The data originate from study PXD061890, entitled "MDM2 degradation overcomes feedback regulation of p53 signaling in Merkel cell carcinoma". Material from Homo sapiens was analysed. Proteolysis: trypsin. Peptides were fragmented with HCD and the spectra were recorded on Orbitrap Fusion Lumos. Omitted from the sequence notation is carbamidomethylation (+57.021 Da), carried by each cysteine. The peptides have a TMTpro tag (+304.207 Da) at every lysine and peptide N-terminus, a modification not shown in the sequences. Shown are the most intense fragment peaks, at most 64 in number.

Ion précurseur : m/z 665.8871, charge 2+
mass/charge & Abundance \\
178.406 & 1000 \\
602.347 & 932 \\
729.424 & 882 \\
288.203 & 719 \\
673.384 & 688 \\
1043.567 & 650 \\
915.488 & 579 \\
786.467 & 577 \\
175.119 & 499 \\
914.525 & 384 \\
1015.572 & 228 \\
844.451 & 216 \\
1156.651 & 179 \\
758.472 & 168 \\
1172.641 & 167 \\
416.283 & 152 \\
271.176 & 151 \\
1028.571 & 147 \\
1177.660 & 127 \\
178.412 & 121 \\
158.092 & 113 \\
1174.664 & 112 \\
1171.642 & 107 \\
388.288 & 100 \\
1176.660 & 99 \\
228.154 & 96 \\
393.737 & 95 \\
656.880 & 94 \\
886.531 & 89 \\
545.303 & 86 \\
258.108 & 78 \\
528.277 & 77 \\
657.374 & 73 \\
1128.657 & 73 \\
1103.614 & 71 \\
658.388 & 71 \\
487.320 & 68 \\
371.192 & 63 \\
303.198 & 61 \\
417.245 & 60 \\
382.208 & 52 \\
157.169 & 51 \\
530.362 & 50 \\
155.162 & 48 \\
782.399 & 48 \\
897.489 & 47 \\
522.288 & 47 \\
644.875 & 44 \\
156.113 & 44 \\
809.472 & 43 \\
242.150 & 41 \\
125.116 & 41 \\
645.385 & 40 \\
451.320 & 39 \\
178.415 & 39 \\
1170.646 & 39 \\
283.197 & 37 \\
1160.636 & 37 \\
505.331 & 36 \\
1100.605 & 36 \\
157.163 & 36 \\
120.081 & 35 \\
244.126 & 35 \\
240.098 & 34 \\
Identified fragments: y1 +R 175.12; y2 +I 288.20; y3 +E 417.25; y5 +AG 545.30; y6 +L 658.39; b4 673.38; b5 +L 786.47; b7 +AG 914.53; b8 +E 1043.57; b9 +I 1156.65; y1-NH3 158.09; y2-NH3 271.18; y5-NH3 528.28; a4 645.39; a5 758.47; a7 886.53; a8 1015.57; a9 1128.66; precursor-H2O^2 656.88; precursor-NH3^2 657.37; int AGE-H2O 240.10; int LAG 242.15; int AGE 258.11; int LAGE 371.19
Ranked matches:
1) SPSPLAGEIR: 0.95
PTMs: only the fixed ones
Formula: C52[13C]7H100N14[15N]2O18
Calculated monoisotopic mass: 1329.7577 Da
Matched intensity: 47%
Bond coverage: 5 of 9
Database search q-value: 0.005
Source protein: Uncharacterized protein C19orf47 (C19orf47, Q8N9M1)
Organism: Homo sapiens
Precursor neutral mass: 1329.760 Da
Residues the ladder does not order: S1-P4, A6-G7